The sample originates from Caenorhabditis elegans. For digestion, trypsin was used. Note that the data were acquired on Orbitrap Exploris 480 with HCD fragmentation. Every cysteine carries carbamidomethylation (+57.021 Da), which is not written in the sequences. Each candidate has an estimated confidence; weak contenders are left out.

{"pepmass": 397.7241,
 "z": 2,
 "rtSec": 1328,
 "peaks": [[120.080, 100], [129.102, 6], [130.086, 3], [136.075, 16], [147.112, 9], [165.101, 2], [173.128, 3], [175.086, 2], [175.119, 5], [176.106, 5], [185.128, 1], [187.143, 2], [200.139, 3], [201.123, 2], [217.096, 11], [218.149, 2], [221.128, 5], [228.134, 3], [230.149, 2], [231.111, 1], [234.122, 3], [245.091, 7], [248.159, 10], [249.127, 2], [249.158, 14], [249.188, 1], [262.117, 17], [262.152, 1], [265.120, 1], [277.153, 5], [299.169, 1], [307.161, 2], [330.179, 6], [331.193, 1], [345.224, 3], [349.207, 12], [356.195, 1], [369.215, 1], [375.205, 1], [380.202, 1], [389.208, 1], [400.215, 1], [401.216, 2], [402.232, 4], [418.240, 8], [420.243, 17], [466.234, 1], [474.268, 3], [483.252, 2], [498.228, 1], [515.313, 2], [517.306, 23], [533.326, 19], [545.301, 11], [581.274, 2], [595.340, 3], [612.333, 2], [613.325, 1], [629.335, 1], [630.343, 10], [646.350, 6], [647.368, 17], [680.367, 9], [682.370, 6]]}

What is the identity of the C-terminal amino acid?
Lysine [K].

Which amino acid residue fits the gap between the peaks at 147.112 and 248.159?
The interval measures 101.047 and matches threonine (T), residue mass 101.048.

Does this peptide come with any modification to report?
No.

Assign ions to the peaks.
147.11 y1; 248.16 y2; 349.21 y3; 420.24 y4; 533.33 y5; 647.37 y6; 262.12 b2; 375.21 b3; 129.10 y1-18; 130.09 y1-17; 230.15 y2-18; 331.19 y3-18; 402.23 y4-18; 515.31 y5-18; 630.34 y6-17; 245.09 b2-17; 234.12 a2; 389.21 prec-17(2+); 185.13 internal IA; 200.14 internal NI-28; 228.13 internal NI; 299.17 internal NIA; 400.22 internal NIAT; 120.08 immonium F

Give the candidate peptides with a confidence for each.
FNIATTK
ID confidence: 0.99